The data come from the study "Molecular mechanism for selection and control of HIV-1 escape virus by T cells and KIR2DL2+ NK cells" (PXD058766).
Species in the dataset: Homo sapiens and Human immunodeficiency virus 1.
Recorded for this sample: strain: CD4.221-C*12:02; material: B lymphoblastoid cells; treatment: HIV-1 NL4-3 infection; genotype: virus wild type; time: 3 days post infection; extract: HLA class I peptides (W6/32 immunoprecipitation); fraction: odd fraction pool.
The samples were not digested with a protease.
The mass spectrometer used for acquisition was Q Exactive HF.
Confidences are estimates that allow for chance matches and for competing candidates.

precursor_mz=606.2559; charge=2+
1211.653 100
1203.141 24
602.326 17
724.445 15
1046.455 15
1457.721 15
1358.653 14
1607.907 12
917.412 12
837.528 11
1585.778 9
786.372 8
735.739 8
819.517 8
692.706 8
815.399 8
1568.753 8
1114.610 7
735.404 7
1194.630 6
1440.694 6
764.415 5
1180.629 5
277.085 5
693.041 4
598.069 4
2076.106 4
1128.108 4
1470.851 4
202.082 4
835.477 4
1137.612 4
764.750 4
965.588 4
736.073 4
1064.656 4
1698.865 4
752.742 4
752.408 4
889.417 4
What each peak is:
b7	786.37
b8	917.41
b9	1046.46
y2-H2O	277.09
a8	889.42
Best hit: TSREPSQMEM[Oxidation] (confidence 90%)
Chemical formula: C46H78N14O20S2; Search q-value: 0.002; Source protein: Protein PRRC2B (PRRC2B, Q5JSZ5); Species: Homo sapiens; Neutral mass: 1210.497 Da; Residues the ladder does not order: T1-Q7